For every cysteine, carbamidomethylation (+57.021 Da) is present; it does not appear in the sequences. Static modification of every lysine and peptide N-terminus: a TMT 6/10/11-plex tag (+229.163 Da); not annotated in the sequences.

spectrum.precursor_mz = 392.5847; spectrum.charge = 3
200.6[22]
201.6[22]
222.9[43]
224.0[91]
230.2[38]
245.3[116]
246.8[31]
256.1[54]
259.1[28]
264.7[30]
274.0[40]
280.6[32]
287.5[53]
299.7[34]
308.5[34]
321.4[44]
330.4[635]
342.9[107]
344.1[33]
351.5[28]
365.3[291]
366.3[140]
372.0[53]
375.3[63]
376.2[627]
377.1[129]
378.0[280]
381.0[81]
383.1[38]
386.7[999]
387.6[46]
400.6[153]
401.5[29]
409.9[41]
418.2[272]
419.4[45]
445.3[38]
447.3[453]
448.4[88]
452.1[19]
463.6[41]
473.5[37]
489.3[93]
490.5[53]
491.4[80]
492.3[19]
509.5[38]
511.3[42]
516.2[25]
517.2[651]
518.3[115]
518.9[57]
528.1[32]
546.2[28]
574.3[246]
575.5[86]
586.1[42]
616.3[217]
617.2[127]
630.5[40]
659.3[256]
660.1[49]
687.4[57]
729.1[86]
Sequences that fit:
#1 EASGILK	0.30
#2 ESAVIAK	0.15
#3 ETGLGLK	0.10
Ions assigned for the first candidate: 376.2 = y1, 489.3 = y2, 245.3 = y2²⁺, 330.4 = y4²⁺, 517.2 = b3, 574.3 = b4, 687.4 = b5, 386.7 = prec-H2O³⁺, 377.1 = y1 13C, 518.3 = b3 13C

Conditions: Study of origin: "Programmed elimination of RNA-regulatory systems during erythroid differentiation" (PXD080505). Organisms in this study: Homo sapiens and Mus musculus. Experimental condition: material: sorted blood reticulocytes; method: TMT multiplexed, SPS-MS3 with FAIMS; fraction: BPRP fraction 12. Proteolysis was carried out with trypsin. MS/MS fragmentation: CID. Fragment m/z values are accurate only to about 0.5.